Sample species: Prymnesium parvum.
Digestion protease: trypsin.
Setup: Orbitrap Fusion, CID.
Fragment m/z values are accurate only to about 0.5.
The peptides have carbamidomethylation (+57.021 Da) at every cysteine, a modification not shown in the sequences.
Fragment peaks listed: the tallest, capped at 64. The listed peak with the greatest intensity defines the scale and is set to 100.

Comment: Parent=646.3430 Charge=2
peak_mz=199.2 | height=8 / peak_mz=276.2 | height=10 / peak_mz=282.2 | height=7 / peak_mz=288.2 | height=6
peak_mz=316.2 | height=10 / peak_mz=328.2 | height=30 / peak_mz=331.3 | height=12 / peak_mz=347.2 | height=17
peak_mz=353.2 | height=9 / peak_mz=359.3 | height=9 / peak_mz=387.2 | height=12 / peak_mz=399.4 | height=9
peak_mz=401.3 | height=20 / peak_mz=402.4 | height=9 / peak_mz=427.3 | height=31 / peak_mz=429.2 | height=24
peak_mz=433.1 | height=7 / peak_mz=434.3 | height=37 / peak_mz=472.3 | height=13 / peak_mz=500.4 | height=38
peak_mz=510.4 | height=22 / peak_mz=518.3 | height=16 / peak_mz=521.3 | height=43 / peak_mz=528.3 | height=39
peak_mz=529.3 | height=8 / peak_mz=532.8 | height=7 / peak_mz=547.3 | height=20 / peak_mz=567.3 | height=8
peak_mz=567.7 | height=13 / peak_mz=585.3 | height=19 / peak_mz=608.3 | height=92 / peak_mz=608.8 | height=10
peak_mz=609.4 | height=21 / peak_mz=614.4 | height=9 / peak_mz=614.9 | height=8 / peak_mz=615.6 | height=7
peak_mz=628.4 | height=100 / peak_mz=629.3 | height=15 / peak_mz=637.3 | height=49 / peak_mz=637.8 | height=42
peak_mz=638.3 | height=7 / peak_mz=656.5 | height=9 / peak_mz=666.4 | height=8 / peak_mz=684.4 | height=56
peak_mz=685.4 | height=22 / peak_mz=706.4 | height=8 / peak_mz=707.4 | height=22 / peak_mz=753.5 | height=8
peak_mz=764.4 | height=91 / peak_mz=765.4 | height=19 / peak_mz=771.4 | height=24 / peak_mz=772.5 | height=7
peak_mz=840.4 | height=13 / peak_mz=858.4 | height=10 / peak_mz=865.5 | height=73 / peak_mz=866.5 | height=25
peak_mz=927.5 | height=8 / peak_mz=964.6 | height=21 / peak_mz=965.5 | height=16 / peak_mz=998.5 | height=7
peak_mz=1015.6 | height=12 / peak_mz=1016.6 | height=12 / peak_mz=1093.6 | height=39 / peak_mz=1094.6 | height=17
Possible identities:
  VVEVTGVSSSATR 99%
Theoretical neutral mass: 1290.6779 Da
Intensity explained: 70%
Bond coverage: 10 of 12
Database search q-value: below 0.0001
From protein: RRM domain-containing protein (AB1Y20_013994, A0AB34IGX7)
Measured neutral mass: 1290.671 Da
Fragment assignments: 608.3 y6, 764.4 y8, 865.5 y9, 684.4 b7, 637.3 precursor-H2O 2+, 521.3 y5, 1093.6 y11, 528.3 b5, 500.4 a5, 434.3 y4, 427.3 b4, 328.2 b3, 866.5 y9 M+1, 771.4 b8, 510.4 b5-H2O, 707.4 y7, 685.4 b7 M+1, 964.6 y10, 547.3 y11 2+, 585.3 b6, 765.4 y8 M+1, 1094.6 y11 M+1, 347.2 y3, 965.5 y10 M+1, 840.4 b9-H2O, 276.2 y2, 858.4 b9, 656.5 a7, 399.4 a4, 567.3 b6-H2O, 666.4 b7-H2O, 927.5 b10-H2O, 753.5 b8-H2O, 199.2 b2, 529.3 b5 M+1, 433.1 y9 2+, 772.5 b8 M+1, 998.5 b11-H2O